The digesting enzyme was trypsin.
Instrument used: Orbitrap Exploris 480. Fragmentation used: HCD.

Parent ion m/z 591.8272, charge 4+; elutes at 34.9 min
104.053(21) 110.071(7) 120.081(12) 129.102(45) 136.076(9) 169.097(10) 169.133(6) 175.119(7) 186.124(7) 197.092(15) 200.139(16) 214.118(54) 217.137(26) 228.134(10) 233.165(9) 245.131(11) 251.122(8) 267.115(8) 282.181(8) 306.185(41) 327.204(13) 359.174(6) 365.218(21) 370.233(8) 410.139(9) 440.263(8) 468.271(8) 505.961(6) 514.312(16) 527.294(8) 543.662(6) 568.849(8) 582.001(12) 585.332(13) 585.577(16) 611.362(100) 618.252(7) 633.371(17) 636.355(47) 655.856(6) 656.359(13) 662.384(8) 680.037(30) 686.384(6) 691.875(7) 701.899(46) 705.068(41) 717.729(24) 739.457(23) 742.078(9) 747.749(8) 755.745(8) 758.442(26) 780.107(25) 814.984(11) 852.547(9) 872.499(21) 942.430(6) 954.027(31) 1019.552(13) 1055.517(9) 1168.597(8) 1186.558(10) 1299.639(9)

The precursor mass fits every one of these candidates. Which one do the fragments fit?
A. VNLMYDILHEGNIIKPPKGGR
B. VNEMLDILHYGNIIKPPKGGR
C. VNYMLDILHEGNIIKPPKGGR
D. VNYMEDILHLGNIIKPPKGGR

The answer is A. Count of matched b and y ions: 25 for A, 11 for B, 20 for C and 11 for D.

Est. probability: 99%
Annotated peaks:
| m/z | ion |
|---|---|
| 104.053 | imm. M |
| 110.071 | imm. H |
| 136.076 | imm. Y |
| 175.119 | y(1) |
| 186.124 | a(2) |
| 197.092 | b(2)-NH3 |
| 200.139 | int NL-CO |
| 214.118 | b(2) |
| 217.137 | int LM-CO |
| 228.134 | int NL |
| 245.131 | int LM |
| 306.185 | y(6)²⁺ |
| 327.204 | b(3) |
| 359.174 | int NLM |
| 370.233 | y(7)²⁺ |
| 410.139 | int MYD |
| 468.271 | y(13)³⁺ |
| 505.961 | y(14)³⁺ |
| 514.312 | y(5) |
| 543.662 | y(15)³⁺ |
| 568.849 | y(11)²⁺ |
| 582.001 | y(16)³⁺ |
| 611.362 | y(6) |
| 633.371 | y(12)²⁺ |
| 636.355 | y(17)³⁺ |
| 680.037 | y(18)³⁺ |
| 701.899 | y(13)²⁺ |
| 717.729 | y(19)³⁺ |
| 739.457 | y(7) |
| 755.745 | y(20)³⁺ |
| 758.442 | y(14)²⁺ |
| 814.984 | y(15)²⁺ |
| 852.547 | y(8) |
| 872.499 | y(16)²⁺ |
| 954.027 | y(17)²⁺ |
| 1019.552 | y(18)²⁺ |